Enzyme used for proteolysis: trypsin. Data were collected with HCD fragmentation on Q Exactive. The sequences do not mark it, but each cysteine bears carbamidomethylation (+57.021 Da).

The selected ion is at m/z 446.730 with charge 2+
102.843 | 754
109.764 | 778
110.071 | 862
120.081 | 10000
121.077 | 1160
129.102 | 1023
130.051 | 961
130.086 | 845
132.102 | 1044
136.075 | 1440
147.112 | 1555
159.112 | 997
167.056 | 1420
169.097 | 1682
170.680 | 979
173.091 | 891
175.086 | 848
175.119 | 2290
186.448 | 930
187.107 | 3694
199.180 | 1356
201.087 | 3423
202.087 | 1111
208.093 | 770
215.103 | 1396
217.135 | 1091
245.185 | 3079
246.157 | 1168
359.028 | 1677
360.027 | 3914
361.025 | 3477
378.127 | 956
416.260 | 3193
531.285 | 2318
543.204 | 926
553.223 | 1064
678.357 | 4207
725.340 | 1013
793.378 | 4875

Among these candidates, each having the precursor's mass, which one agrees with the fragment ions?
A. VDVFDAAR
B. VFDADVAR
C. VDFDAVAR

VDFDAVAR, listed as C.

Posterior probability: 0.99
Peak assignments: Imm-F 120.081, y_7 793.378, y_6 678.357, a_2 187.107, y_4 416.260, y_5 531.285, y_1 175.119, b_2 215.103, y_2 246.157, internal-DFD 378.127